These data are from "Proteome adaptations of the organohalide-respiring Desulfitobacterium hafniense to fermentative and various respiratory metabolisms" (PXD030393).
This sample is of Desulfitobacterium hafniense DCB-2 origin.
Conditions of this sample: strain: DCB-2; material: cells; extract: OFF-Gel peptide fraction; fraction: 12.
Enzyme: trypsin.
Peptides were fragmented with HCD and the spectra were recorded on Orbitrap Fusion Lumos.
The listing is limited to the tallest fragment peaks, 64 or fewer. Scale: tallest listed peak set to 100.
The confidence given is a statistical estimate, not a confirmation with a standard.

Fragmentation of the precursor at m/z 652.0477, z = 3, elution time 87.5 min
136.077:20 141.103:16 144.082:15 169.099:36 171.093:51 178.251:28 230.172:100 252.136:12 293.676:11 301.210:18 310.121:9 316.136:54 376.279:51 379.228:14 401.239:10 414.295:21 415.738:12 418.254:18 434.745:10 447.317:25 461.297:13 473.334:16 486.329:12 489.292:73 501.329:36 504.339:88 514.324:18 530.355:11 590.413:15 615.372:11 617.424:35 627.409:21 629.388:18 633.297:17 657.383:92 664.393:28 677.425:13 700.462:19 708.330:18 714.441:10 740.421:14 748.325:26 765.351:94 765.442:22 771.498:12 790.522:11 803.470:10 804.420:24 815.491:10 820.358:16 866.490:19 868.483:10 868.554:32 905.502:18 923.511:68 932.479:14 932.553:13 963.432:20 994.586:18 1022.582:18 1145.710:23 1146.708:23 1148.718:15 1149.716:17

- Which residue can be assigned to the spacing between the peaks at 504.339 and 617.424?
  With a residue mass of 113.084, leucine or isoleucine (L/I) matches the gap of 113.085.

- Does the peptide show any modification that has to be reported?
  Yes - a TMT 6/10/11-plex tag on the N-terminus, oxidation on M11 and a TMT 6/10/11-plex tag on K15.

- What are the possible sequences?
  [TMT6plex]-AISYTTGVPAM[Oxidation]IGAK[TMT6plex]
Chance of being right: 0.95
Also possible: [TMT6plex]-AISYTTGVP[Oxidation]AMIGAK[TMT6plex] [0.05]

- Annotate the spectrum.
  136.077 [Y immonium] | 230.172 [cleaved tag] | 301.210 [b1+] | 316.136 [PAM[Oxidation] internal] | 376.279 [y1+] | 414.295 [b2+] | 418.254 [y6++] | 447.317 [y2+] | 473.334 [a3+] | 486.329 [y3-H2O+] | 501.329 [b3+] | 504.339 [y3+] | 617.424 [y4+] | 664.393 [b4+] | 700.462 [y5-CH4SO+] | 765.442 [b5+] | 771.498 [y6-CH4SO+] | 866.490 [b6+] | 868.554 [y7-CH4SO+] | 905.502 [b7-H2O+] | 923.511 [b7+] | 932.553 [y7+] | 994.586 [a8+] | 1022.582 [b8+]

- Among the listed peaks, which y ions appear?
  y1, y2, y3, y4, y6 and y7.